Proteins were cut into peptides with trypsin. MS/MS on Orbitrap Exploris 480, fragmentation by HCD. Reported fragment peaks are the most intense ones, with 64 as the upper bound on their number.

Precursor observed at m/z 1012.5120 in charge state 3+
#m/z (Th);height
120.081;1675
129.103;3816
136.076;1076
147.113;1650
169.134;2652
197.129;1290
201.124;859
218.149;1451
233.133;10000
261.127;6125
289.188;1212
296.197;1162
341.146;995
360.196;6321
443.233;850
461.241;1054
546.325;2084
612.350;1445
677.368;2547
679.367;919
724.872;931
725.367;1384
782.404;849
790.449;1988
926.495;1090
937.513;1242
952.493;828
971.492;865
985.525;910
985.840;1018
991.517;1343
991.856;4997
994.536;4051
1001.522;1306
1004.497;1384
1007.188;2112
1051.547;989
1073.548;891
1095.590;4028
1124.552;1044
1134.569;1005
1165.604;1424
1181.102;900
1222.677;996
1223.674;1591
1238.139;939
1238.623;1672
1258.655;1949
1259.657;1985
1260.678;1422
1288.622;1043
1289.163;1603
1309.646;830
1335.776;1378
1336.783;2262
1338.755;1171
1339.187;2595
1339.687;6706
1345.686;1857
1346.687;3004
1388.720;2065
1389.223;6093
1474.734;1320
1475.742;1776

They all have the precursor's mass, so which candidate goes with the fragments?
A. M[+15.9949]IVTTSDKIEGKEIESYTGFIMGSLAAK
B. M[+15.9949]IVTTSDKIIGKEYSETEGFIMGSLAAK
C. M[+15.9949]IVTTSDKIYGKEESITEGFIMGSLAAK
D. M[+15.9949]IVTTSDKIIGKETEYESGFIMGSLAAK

Choose A, M[+15.9949]IVTTSDKIEGKEIESYTGFIMGSLAAK. Series b and y, matched ions: 17 for A, 11 for B, 11 for C and 11 for D.

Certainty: 90%
Peak identities: 120.081 (Imm-F), 129.103 (y1-H2O), 136.076 (Imm-Y), 147.113 (y1), 197.129 (b2-CH4SO), 201.124 (y2-NH3), 218.149 (y2), 233.133 (a2), 261.127 (b2), 289.188 (y3), 296.197 (b3-CH4SO), 360.196 (b3), 443.233 (b4-H2O), 461.241 (b4), 546.325 (y6), 677.368 (y7), 724.872 (b13^2), 725.367 (b13^2+i), 790.449 (y8), 937.513 (y9), 994.536 (y10), 1095.590 (y11), 1134.569 (b10), 1258.655 (y12), 1259.657 (y12+i), 1345.686 (y13), 1346.687 (y13+i), 1474.734 (y14), 1475.742 (y14+i)